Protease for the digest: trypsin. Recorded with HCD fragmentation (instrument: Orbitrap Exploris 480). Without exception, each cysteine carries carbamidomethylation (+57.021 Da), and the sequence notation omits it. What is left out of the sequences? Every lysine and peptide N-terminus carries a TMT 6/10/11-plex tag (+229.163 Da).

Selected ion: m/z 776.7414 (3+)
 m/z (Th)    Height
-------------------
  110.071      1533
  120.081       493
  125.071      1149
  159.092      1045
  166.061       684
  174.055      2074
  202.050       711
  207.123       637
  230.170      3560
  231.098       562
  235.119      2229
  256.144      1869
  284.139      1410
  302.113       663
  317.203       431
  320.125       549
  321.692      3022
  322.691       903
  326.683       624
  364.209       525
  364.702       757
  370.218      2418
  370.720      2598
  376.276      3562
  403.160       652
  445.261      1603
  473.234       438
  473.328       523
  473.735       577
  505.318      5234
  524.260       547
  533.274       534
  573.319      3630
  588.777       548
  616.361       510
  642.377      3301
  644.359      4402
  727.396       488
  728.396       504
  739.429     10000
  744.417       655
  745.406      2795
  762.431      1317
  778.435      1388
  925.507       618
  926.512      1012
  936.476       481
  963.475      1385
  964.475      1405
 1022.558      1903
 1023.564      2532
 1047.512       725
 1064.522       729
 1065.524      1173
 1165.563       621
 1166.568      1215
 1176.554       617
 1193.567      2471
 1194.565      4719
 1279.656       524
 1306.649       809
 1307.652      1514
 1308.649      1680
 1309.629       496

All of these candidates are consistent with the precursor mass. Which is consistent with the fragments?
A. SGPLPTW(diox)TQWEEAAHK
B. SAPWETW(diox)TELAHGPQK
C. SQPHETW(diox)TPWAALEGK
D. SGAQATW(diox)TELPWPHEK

The answer is D. Ion types: b and y; matched: 2 for A, 2 for B, 3 for C and 17 for D.

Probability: 0.90
Peak labels: 739.429 (y4) | 505.318 (y2) | 644.359 (b5) | 573.319 (b4) | 376.276 (y1) | 230.170 (intact tag) | 642.377 (y3) | 321.692 (y3²⁺) | 745.406 (b6) | 1193.567 (b9) | 370.218 (y4²⁺) | 235.119 (internal-PH) | 1022.558 (y6) | 256.144 (internal-PW-CO) | 445.261 (b3) | 110.071 (imm H) | 284.139 (internal-PW) | 964.475 (b7 isotope) | 963.475 (b7) | 159.092 (imm W) | 1306.649 (b10) | 1064.522 (b8) | 302.113 (internal-TW(diox)-H2O) | 207.123 (internal-PH-CO) | 1165.563 (a9) | 925.507 (y5) | 231.098 (internal-TE) | 320.125 (internal-TW(diox)) | 616.361 (a5) | 727.396 (b6-H2O) | 317.203 (b1)